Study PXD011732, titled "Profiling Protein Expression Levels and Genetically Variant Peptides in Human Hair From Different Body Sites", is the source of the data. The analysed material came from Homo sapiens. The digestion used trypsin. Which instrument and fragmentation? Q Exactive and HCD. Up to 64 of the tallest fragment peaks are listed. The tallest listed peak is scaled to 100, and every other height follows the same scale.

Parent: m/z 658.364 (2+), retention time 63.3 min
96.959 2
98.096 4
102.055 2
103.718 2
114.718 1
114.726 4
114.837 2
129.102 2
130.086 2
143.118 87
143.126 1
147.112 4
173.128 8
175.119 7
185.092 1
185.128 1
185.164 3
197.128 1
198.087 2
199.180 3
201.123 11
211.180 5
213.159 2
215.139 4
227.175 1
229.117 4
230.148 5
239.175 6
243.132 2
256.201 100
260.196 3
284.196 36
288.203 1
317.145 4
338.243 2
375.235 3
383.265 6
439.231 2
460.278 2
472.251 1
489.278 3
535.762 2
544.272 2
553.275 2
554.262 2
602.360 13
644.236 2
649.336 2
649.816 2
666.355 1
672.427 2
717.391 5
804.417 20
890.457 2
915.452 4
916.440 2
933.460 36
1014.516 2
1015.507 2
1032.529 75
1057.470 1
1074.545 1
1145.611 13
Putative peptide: (cam)-LLVESDINSIR [0.80]
Identified fragments: [(102.055, "E immonium"), (143.118, "a1"), (173.128, "internal SI-CO"), (175.119, "y1"), (185.164, "internal LV-CO"), (201.123, "internal SI"), (213.159, "internal LV"), (229.117, "internal VE"), (256.201, "a2"), (284.196, "b2"), (288.203, "y2"), (375.235, "y3"), (383.265, "b3"), (472.251, "y4-NH3"), (489.278, "y4"), (602.360, "y5"), (717.391, "y6"), (804.417, "y7"), (915.452, "y8-H2O"), (916.440, "y8-NH3"), (933.460, "y8"), (1014.516, "y9-H2O"), (1015.507, "y9-NH3"), (1032.529, "y9"), (1145.611, "y10")]